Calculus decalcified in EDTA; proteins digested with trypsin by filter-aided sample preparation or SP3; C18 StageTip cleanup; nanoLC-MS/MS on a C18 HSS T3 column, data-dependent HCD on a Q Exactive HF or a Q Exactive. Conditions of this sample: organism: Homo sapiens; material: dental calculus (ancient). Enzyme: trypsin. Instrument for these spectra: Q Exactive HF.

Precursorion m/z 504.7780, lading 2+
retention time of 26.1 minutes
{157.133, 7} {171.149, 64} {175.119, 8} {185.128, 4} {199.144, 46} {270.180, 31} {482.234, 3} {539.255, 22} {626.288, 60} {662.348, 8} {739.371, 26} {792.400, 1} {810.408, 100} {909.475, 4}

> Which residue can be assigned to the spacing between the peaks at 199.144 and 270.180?
The interval measures 71.036 and matches alanine (A), residue mass 71.037.

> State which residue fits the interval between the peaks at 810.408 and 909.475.
Taking the difference yields 99.067, in agreement with valine (V), residue mass 99.068.

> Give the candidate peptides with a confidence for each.
VVALSGGYSR
Confidence: secure

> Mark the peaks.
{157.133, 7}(int(AL-CO)) {171.149, 64}(a2+) {175.119, 8}(y1+) {185.128, 4}(int(AL)) {199.144, 46}(b2+) {270.180, 31}(b3+) {482.234, 3}(y4+) {539.255, 22}(y5+) {626.288, 60}(y6+) {662.348, 8}(unknown) {739.371, 26}(y7+) {792.400, 1}(y8-H2O+) {810.408, 100}(y8+) {909.475, 4}(y9+)

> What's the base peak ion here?
The peak at m/z 810.408 is y8+: the last 8 residues (ALSGGYSR), charge 1+.

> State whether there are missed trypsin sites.
No.

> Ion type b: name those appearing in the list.
b2 and b3.

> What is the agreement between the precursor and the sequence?
The expected m/z is 504.7773, making the error +1.4 ppm.